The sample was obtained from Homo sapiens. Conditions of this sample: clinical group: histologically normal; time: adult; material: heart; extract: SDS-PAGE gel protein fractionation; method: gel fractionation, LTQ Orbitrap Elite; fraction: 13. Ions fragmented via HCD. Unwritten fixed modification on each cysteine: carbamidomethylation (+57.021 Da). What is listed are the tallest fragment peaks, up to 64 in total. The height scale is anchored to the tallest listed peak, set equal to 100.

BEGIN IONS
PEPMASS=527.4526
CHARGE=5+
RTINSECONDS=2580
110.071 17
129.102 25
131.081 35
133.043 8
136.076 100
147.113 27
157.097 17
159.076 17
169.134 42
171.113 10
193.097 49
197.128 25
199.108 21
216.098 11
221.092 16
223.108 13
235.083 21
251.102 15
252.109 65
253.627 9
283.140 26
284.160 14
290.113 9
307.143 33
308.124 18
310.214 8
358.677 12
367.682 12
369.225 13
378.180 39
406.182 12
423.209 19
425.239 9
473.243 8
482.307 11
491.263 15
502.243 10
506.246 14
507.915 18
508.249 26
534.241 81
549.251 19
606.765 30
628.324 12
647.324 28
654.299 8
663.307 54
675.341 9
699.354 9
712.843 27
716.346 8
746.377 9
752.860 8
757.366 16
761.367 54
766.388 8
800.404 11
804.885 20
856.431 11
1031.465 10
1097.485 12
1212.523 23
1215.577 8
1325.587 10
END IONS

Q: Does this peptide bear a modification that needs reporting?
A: No modification to report.

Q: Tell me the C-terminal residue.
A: K = lysine.

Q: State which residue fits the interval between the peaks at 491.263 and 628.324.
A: The two peaks differ by 137.061; this matches histidine (H), residue mass 137.059.

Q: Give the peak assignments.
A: y1 +K (147.113), y2 +C (307.143), y3 +A (378.180), y4 +I (491.263), y5 +H (628.324), y6 +A (699.354), y7 +T (800.404), y9 +CH (1097.485), y9 2+ (549.251), y10 +D (1212.523), y10 2+ (606.765), y11 2+ +I (663.307), y12 2+ +V (712.843), y13 2+ +P (761.367), y13 3+ (507.915), y14 2+ +S (804.885), b2 +NH (252.109), b4 +PG (406.182), b5 +Q (534.241), b6 +I (647.324), b7 2+ +S (367.682), y1-H2O (129.102), y2-NH3 (290.113), y11-H2O 2+ (654.299), y13-NH3 2+ (752.860), b2-NH3 (235.083), b7-H2O (716.346), b7-H2O 2+ (358.677), a5 (506.246), internal SA-CO (131.081), internal SA (159.076), internal PV-CO (169.134), internal GY-CO (193.097), internal PV (197.128), internal SAG (216.098), internal GY (221.092), internal YS-CO (223.108), internal YS (251.102), internal PGQ (283.140), internal SPV (284.160), internal GYS (308.124), internal PVI (310.214), internal PVID (425.239), H immonium (110.071), C(cam) immonium (133.043), Y immonium (136.076), y13 3+ M+1 (508.249)

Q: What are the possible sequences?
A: NHPGQISAGYSPVIDCHTAHIACK [0.99]